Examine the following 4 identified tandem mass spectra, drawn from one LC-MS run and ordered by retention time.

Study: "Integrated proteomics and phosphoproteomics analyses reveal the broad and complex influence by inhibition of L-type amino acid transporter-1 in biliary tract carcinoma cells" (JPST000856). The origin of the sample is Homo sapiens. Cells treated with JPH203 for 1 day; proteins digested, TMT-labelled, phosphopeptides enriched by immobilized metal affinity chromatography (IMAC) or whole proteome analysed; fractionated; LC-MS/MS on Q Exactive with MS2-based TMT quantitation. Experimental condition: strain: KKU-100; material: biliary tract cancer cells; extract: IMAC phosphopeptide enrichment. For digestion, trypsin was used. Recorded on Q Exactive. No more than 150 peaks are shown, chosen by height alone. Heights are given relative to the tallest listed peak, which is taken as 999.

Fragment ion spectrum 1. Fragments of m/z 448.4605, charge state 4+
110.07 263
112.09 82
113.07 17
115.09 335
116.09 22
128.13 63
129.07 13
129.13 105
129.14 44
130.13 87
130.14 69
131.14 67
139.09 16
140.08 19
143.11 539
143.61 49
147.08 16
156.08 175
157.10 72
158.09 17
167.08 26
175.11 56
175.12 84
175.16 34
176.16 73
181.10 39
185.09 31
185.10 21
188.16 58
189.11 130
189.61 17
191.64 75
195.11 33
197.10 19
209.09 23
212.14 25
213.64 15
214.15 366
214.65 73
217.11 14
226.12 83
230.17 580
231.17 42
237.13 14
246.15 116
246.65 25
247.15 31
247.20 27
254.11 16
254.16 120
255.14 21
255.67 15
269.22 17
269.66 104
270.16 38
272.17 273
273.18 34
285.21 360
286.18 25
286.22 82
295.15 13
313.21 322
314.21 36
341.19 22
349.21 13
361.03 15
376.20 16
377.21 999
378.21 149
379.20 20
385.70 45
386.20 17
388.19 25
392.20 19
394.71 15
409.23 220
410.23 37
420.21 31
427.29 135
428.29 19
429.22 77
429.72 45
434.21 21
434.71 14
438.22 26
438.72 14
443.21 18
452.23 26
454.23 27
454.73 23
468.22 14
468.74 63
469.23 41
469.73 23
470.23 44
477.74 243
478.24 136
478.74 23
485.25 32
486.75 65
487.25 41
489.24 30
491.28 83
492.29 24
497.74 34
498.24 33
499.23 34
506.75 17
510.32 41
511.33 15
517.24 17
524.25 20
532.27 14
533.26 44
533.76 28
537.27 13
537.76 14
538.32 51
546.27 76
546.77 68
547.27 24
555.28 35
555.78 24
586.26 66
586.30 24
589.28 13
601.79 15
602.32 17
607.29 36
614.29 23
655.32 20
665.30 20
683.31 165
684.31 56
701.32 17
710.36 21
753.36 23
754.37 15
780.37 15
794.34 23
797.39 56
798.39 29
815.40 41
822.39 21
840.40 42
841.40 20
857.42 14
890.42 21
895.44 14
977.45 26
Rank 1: [+229.1629]-M[+15.9949]PQPSSGRES[+79.9663]PRH 0.90; [+229.1629]-M[+15.9949]PQPSS[+79.9663]GRESPRH 0.05
Modified residues: a TMT 6/10/11-plex tag on the N-terminus, oxidation on M1 and phosphorylation on S10 | From protein: NADH dehydrogenase [ubiquinone] flavoprotein 3, mitochondrial (NDUFV3, P56181)
Labelled peaks for the first candidate:
110.07 imm. H
112.09 imm. R-NH3
128.13 reporter
129.13 reporter
129.14 reporter
130.13 reporter
130.14 reporter
131.14 reporter
156.08 y1
230.17 cleaved tag
231.17 cleaved tag 13C
295.15 y2-NH3
349.21 a1
377.21 b1
378.21 b1 13C
388.19 int. SSGR
392.20 y3-NH3
409.23 y3
410.23 y3 13C
454.23 y8-H3PO4++
454.73 y8-H3PO4++ 13C
485.25 int. PSSGR
497.74 y9-H3PO4++
498.24 y9-H3PO4++ 13C
538.32 b3-CH4SO
546.27 y10-H3PO4++
546.77 y10-H3PO4++ 13C
547.27 y10-H3PO4++ 13C2
586.26 y10-H2O++
602.32 b3
607.29 y5-H3PO4
614.29 int. PSSGRE

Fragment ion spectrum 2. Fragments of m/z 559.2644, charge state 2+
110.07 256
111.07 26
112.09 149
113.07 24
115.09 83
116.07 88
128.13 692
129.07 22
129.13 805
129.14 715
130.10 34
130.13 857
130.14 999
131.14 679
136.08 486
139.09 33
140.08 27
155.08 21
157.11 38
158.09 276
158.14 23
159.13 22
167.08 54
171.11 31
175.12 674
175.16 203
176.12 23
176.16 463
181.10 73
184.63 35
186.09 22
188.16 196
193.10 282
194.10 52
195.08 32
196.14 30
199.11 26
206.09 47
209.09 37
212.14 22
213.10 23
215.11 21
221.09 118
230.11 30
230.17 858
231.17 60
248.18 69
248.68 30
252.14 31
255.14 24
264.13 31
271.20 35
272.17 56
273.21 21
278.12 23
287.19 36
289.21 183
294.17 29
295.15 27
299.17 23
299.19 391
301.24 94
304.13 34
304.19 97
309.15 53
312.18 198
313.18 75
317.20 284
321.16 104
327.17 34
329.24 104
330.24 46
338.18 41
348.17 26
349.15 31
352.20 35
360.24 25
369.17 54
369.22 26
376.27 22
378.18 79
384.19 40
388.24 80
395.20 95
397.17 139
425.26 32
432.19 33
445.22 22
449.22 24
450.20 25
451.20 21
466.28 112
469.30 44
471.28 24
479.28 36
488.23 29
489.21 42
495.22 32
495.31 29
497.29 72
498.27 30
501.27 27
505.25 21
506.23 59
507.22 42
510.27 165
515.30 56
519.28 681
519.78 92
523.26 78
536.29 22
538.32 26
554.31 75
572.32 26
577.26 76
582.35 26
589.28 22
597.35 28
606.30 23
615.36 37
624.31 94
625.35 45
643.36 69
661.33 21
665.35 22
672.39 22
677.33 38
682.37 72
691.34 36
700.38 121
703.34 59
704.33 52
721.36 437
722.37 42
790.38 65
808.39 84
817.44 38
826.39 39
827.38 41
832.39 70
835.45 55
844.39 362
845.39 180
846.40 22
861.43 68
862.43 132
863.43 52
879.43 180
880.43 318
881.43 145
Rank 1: [+229.1629]-S[+79.9663]PTQGYR 0.99
Modified residues: a TMT 6/10/11-plex tag on the N-terminus and phosphorylation on S1 | From protein: Microtubule-associated serine/threonine-protein kinase 2 (MAST2, Q6P0Q8)
Labelled peaks:
112.09 imm. R-NH3
128.13 reporter
129.13 reporter
129.14 reporter
130.13 reporter
130.14 reporter
131.14 reporter
136.08 imm. Y
157.11 y1-H2O
158.09 y1-NH3
175.12 y1
176.12 y1 13C
230.17 cleaved tag
231.17 cleaved tag 13C
309.15 int. PTQ-H2O
321.16 y2-NH3
327.17 int. PTQ
338.18 y2
349.15 int. QGY
369.17 a1
378.18 y3-NH3
384.19 int. PTQG
395.20 y3
397.17 b1
450.20 int. TQGY
497.29 b3-H3PO4
505.25 y4-H2O
506.23 y4-NH3
510.27 parent-H3PO4++
523.26 y4
577.26 b3-H2O
606.30 y5-H2O
624.31 y5
625.35 b4-H3PO4
682.37 b5-H3PO4
703.34 y6-H2O
704.33 y6-NH3
721.36 y6
722.37 y6 13C

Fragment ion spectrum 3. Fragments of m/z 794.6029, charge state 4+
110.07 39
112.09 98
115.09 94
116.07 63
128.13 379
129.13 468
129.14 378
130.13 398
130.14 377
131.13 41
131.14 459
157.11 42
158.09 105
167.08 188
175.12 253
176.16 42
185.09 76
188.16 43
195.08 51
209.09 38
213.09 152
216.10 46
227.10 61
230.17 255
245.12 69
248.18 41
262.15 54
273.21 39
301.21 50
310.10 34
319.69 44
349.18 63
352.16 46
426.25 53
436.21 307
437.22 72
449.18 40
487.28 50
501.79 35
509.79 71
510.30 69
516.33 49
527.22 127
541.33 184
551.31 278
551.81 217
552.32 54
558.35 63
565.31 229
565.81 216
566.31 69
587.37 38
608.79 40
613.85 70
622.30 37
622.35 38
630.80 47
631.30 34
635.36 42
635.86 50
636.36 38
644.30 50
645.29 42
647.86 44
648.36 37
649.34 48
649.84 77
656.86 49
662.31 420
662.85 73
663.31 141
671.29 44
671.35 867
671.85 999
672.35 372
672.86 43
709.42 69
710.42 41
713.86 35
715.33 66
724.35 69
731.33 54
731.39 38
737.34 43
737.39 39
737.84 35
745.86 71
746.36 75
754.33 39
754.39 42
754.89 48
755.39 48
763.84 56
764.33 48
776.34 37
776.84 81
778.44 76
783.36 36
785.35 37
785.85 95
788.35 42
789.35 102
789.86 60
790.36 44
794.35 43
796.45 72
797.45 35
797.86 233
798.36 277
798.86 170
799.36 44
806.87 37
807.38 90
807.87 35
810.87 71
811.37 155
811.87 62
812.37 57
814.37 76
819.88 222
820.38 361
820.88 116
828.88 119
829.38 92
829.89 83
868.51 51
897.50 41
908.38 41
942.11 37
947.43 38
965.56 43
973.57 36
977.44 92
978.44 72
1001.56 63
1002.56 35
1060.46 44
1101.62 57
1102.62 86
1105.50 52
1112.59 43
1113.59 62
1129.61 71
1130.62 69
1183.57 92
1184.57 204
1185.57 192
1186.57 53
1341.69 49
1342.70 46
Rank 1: [+229.1629]-ATRPASTSQPDPS[+79.9663]PDRSANTS[+79.9663]PESSSR 0.85
Modified residues: a TMT 6/10/11-plex tag on the N-terminus, phosphorylation on S13 and phosphorylation on S21 | From protein: B-cell lymphoma 3 protein (BCL3, P20749)
Labelled peaks:
112.09 imm. R-NH3
128.13 reporter
129.13 reporter
129.14 reporter
130.13 reporter
130.14 reporter
131.13 reporter
131.14 reporter
157.11 y1-H2O
158.09 y1-NH3
175.12 y1
230.17 cleaved tag
245.12 y2-NH3
262.15 y2
273.21 a1
301.21 b1
319.69 b4-NH3++
349.18 y3
426.25 int. TRPA
436.21 y4
437.22 y4 13C
541.33 b3-NH3
558.35 b3
565.31 b9++
565.81 b9++ 13C
566.31 b9++ 13C2
630.80 y12-H3PO4++
631.30 y12-H3PO4++ 13C
644.30 y6-H2O
662.31 y6
663.31 y6 13C
671.35 b11++
671.85 b11++ 13C
672.35 b11++ 13C2
672.86 b11++ 13C3
709.42 b5-NH3
710.42 b5-NH3 13C
731.33 y7-H3PO4
754.39 b13-H3PO4++
754.89 b13-H3PO4++ 13C
755.39 b13-H3PO4++ 13C2
796.45 b6-NH3
797.45 b6-NH3 13C
897.50 b7-NH3
1001.56 b8
1002.56 b8 13C
1101.62 a9
1112.59 b9-NH3
1129.61 b9
1130.62 b9 13C
1341.69 b11
1342.70 b11 13C

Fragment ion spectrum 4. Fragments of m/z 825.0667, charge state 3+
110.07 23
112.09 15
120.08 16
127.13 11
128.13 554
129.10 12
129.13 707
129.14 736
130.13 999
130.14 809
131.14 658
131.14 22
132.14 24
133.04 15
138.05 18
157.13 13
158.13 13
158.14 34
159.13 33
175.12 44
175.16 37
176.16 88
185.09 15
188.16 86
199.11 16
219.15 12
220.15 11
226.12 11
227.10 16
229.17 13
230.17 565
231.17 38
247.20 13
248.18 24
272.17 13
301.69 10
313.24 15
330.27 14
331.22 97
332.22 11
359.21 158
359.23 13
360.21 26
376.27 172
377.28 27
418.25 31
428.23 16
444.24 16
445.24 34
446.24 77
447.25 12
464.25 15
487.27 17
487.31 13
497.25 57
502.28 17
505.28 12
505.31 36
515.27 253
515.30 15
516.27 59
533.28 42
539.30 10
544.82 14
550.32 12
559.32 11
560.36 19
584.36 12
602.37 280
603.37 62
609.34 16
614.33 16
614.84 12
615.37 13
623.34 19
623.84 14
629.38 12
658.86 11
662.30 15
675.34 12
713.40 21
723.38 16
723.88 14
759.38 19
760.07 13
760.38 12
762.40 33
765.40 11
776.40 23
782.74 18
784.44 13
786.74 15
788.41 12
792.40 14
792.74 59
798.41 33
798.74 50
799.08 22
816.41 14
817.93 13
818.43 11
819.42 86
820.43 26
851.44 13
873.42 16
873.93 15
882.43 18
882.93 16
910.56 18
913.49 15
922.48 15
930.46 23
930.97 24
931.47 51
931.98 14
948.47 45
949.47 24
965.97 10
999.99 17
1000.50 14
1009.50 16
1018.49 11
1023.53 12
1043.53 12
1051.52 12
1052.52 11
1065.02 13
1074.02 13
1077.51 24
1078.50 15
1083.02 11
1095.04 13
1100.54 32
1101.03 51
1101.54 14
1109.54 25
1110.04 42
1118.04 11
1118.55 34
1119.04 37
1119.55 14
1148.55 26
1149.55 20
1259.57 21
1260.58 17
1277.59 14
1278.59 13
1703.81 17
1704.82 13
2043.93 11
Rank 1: [+229.1629]-ESS[+79.9663]PEK[+229.1629]EAEEGC[+57.0215]PEK[+229.1629] 0.98
Modified residues: a TMT 6/10/11-plex tag on the N-terminus, phosphorylation on S3, a TMT 6/10/11-plex tag on K6, carbamidomethylation on C12 and a TMT 6/10/11-plex tag on K15 | From protein: 17S U2 SnRNP complex component HTATSF1 (HTATSF1, O43719)
Labelled peaks:
127.13 reporter
128.13 reporter
129.13 reporter
129.14 reporter
130.13 reporter
130.14 reporter
131.14 reporter
131.14 reporter
132.14 reporter 13C
133.04 imm. C(cam)
199.11 int. PE-CO
227.10 int. PE
230.17 cleaved tag
231.17 cleaved tag 13C
301.69 y3++
331.22 a1
332.22 a1 13C
359.21 b1
360.21 b1 13C
376.27 y1
377.28 y1 13C
418.25 a2
428.23 b2-H2O
446.24 b2
447.25 b2 13C
487.31 y2-H2O
505.31 y2
515.27 b3-H3PO4
516.27 b3-H3PO4 13C
584.36 y3-H2O
602.37 y3
603.37 y3 13C
614.33 b7-H3PO4++
614.84 b7-H3PO4++ 13C
713.40 int. PEK[+229.1629]E
762.40 y4
784.44 int. PEK[+229.1629]EA
792.40 parent-H3PO4+++
817.93 y10++
818.43 y10++ 13C
819.42 y5
820.43 y5 13C
913.49 int. PEK[+229.1629]EAE
930.46 y6-H2O
948.47 y6
949.47 y6 13C
1077.51 y7
1078.50 y7 13C
1148.55 y8
1149.55 y8 13C
1259.57 y9-H2O
1260.58 y9-H2O 13C
1277.59 y9
1278.59 y9 13C